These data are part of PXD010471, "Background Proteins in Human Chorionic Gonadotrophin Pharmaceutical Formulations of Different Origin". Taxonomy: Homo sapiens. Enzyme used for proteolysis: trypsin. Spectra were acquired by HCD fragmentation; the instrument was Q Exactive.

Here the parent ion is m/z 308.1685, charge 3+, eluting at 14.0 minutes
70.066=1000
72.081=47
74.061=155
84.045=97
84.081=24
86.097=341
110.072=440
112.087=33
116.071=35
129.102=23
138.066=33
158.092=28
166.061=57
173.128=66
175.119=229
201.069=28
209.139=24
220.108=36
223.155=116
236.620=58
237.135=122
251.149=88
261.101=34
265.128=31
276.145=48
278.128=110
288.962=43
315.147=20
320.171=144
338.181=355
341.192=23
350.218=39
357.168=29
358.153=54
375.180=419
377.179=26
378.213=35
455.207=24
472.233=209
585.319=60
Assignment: PARM[+15.9949]LYR
Reliability: 60%
Close rivals: other (confidence 40%)
Precursor neutral mass: 921.484 Da
Identified fragments: 70.07 [imm. P], 86.10 [imm. L/I], 112.09 [imm. R-NH3], 158.09 [y1-NH3], 175.12 [y1], 236.62 [b4²⁺], 320.17 [y2-H2O], 338.18 [y2], 375.18 [int ARM[+15.9949]], 455.21 [b4-NH3], 472.23 [b4], 585.32 [b5]